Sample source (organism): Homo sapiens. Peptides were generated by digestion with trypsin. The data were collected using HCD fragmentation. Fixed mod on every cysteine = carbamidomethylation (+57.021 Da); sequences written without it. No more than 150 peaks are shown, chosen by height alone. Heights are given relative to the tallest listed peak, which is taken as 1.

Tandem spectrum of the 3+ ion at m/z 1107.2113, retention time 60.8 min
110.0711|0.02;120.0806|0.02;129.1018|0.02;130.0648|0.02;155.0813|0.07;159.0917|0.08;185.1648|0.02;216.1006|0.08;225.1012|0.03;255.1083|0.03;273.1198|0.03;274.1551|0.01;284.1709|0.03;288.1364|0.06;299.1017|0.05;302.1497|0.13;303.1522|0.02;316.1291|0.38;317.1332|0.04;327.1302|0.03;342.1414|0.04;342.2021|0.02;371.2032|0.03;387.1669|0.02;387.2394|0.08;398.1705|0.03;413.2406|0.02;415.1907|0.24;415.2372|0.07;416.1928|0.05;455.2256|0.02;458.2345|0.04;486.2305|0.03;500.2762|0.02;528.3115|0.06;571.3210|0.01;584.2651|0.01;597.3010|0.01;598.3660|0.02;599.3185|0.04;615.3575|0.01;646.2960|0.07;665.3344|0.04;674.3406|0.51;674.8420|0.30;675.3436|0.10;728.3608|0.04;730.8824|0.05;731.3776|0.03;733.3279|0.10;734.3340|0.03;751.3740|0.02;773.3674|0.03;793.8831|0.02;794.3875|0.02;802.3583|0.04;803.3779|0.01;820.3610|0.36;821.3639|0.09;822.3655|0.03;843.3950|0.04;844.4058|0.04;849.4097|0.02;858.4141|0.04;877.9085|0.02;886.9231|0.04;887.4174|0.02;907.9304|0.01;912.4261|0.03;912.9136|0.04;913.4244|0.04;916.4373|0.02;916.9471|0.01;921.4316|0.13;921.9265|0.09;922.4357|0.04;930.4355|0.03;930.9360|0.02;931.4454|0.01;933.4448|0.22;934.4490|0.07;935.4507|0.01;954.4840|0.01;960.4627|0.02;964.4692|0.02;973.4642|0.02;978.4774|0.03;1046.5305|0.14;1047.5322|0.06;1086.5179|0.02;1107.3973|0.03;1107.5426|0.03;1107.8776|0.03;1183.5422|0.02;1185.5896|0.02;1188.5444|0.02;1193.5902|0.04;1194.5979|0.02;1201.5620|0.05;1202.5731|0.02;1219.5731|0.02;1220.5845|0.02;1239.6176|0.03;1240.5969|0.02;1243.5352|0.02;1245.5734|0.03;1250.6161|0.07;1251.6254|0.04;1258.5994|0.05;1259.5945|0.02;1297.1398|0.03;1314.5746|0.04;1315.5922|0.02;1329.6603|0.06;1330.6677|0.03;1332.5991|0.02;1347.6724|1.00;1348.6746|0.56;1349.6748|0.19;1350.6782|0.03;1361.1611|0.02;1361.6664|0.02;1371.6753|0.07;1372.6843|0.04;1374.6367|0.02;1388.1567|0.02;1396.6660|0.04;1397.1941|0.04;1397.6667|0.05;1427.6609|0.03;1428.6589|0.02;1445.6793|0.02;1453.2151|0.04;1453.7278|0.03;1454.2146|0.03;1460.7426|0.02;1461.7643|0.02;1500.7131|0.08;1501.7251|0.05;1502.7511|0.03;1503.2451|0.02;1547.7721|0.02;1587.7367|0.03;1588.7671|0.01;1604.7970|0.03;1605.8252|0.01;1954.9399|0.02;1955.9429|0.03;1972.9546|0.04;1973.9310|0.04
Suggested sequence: WEVIAEDGTKEIESQGSIPGFLISSGMSSHK
Confidence: very strong
Competing matches: none close
Share of listed intensity explained: 77%
Bonds covered: 24 of 30
Source protein: Transcription initiation factor TFIID subunit 7-like (TAF7L, Q5H9L4)
Location: 280-310
Order taken from the database: W1-E2, G8-E11, G26-M27, H30-K31
Fragment ions: 110.0711 (Imm-H) | 120.0806 (Imm-F) | 129.1018 (y1-H2O) | 155.0813 (int. PG) | 159.0917 (Imm-W) | 255.1083 (int. SQG-H2O) | 273.1198 (int. SQG) | 284.1709 (y2) | 288.1364 (a2) | 302.1497 (int. PGF) | 303.1522 (int. PGF iso1) | 316.1291 (b2) | 317.1332 (b2 iso1) | 342.2021 (int. EVI) | 371.2032 (y3) | 413.2406 (int. EVIA) | 458.2345 (y4) | 571.3210 (a5) | 597.3010 (y11^2) | 599.3185 (b5) | 646.2960 (y6) | 665.3344 (y13-H2O^2) | 674.3406 (y13^2) | 674.8420 (y13^2 iso1) | 675.3436 (y13^2 iso2) | 728.3608 (b6) | 730.8824 (y14^2) | 731.3776 (y14^2 iso1) | 733.3279 (y7) | 734.3340 (y7 iso1) | 802.3583 (y8-H2O) | 820.3610 (y8) | 821.3639 (y8 iso1) | 822.3655 (y8 iso2) | 843.3950 (b7) | 844.4058 (b7 iso1) | 849.4097 (b15-H2O^2) | 858.4141 (b15^2) | 877.9085 (b16-H2O^2) | 886.9231 (b16^2) | 887.4174 (b16^2 iso1) | 921.4316 (b17-H2O^2) | 921.9265 (b17-H2O^2 iso1) | 922.4357 (b17-H2O^2 iso2) | 930.4355 (b17^2) | 930.9360 (b17^2 iso1) | 931.4454 (b17^2 iso2) | 933.4448 (y9) | 934.4490 (y9 iso1) | 935.4507 (y9 iso2) | 1046.5305 (y10) | 1047.5322 (y10 iso1) | 1185.5896 (b22-NH3^2) | 1193.5902 (y11) | 1194.5979 (y11 iso1) | 1240.5969 (b11-H2O) | 1250.6161 (y12) | 1251.6254 (y12 iso1) | 1258.5994 (b11) | 1259.5945 (b11 iso1) | 1329.6603 (y13-H2O) | 1330.6677 (y13-H2O iso1) | 1347.6724 (y13) | 1348.6746 (y13 iso1) | 1349.6748 (y13 iso2) | 1350.6782 (y13 iso3) | 1361.1611 (y26^2) | 1361.6664 (y26^2 iso1) | 1371.6753 (b12) | 1372.6843 (b12 iso1) | 1388.1567 (y27-NH3^2) | 1396.6660 (y27^2) | 1453.2151 (y28^2) | 1453.7278 (y28^2 iso1) | 1460.7426 (y14) | 1500.7131 (b13) | 1501.7251 (b13 iso1) | 1502.7511 (y29^2) | 1503.2451 (y29^2 iso1) | 1547.7721 (y15) | 1587.7367 (b14) | 1604.7970 (y16) | 1954.9399 (b18-H2O) | 1955.9429 (b18-NH3) | 1972.9546 (b18)